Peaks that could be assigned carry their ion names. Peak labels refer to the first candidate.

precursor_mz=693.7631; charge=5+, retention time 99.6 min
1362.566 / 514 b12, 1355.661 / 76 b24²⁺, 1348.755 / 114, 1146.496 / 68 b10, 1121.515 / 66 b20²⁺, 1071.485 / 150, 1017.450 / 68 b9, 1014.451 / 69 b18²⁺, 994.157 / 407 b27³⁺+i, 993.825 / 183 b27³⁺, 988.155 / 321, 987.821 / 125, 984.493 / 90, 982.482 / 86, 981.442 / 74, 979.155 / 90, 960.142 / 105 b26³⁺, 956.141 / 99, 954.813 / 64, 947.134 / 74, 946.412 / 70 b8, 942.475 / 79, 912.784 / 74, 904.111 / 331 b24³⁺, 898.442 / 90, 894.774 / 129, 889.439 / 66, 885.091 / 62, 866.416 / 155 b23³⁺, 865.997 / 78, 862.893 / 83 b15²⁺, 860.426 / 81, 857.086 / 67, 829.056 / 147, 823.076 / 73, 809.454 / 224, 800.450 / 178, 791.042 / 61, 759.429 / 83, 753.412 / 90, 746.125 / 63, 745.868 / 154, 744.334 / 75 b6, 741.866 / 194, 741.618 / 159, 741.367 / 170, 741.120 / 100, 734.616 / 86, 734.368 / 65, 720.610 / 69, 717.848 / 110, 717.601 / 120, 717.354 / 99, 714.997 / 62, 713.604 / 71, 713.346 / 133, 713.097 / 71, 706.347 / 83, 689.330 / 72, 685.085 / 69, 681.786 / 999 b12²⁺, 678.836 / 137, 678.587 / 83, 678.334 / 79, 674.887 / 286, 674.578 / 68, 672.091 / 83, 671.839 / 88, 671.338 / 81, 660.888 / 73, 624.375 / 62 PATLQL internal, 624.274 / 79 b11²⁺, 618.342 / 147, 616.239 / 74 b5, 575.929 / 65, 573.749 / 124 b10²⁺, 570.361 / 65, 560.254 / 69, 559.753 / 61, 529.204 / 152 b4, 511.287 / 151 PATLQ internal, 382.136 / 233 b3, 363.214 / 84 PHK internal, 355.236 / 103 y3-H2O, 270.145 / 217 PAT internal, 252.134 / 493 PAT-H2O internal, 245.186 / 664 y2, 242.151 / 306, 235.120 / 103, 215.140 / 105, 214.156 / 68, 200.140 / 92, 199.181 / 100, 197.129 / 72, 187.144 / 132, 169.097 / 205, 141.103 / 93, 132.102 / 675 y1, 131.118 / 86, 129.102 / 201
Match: DEHFSKMAAETDPHKSSEITKNLLPATLQLI
How sure: 0.99
Runners-up: none in contention
Modified residues: none
Chemical formula: C152H246N40O50S
Backbone bonds with an ion: 18 of 30
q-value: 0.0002
Residues whose order the peaks leave open: D1-H3, M7-A8, P13-K15, S16-E18, I19-T20, K21-L23, P25-A26, L28-Q29

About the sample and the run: The digestion used Asp-N. Measured on Orbitrap Exploris 480 (HCD).